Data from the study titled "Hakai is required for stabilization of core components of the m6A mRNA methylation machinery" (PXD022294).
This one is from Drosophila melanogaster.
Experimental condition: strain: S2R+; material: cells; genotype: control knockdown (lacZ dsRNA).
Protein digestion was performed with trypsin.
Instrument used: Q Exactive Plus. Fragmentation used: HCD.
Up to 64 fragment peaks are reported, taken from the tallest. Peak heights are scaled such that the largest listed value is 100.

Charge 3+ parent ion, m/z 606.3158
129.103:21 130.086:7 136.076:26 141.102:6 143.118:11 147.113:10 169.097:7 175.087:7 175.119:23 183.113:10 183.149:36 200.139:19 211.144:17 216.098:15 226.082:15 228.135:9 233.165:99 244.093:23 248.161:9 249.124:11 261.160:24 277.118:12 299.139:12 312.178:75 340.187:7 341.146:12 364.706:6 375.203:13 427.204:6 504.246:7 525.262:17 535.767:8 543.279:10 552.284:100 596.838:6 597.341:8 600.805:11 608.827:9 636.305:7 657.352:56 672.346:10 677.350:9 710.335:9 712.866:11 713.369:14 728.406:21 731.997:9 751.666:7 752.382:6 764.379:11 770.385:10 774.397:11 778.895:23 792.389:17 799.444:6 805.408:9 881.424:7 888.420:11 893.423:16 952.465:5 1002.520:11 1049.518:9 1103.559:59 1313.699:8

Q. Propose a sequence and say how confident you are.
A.
1. FINEPLPIESHLDHR (0.99)

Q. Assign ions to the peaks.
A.
  175.119 y(1)
  312.178 y(2)
  427.204 y(3)
  677.350 y(5)
  764.379 y(6)
  893.423 y(7)
  1103.559 y(9)
  552.284 y(9)(2+)
  608.827 y(10)(2+)
  1313.699 y(11)
  657.352 y(11)(2+)
  778.895 y(13)(2+)
  261.160 b(2)
  375.203 b(3)
  504.246 b(4)
  543.279 y(9)-H2O(2+)
  712.866 y(12)-H2O(2+)
  770.385 y(13)-NH3(2+)
  233.165 a(2)
  183.149 PL-CO internal
  200.139 IN-CO internal
  211.144 PL internal
  216.098 NE-CO internal
  226.082 NE-H2O internal
  228.135 IN internal
  244.093 NE internal
  340.187 EPL internal
  341.146 NEP internal
  713.369 y(12)-H2O(2+)+i